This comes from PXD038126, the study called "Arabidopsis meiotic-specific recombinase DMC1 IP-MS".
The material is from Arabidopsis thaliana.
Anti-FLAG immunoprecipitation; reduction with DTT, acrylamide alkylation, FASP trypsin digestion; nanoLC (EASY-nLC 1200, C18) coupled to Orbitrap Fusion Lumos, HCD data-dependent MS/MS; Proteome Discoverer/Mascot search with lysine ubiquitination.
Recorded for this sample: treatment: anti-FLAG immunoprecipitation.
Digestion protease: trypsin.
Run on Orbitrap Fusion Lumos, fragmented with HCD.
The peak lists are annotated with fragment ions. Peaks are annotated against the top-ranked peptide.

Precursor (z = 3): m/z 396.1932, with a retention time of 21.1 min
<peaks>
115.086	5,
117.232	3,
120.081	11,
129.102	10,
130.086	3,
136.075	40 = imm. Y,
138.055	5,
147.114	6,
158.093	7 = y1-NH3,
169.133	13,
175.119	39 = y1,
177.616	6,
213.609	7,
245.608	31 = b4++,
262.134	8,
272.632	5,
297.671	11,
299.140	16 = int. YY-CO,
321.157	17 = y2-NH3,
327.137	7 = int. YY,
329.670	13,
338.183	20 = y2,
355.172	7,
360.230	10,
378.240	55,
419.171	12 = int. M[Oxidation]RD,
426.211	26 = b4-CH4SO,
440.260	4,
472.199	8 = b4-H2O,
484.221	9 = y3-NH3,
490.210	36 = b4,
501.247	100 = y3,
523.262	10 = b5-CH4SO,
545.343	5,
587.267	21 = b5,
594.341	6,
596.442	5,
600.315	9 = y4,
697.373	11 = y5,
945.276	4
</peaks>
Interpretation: AM[Oxidation]RDPVYYR
Probability: 99%
Mods: oxidation on M2; Monoisotopic mass: 1185.5601 Da; Precursor error: -1.9 ppm; Measured neutral mass: 1185.558 Da; Residues whose order the peaks leave open: A1-D4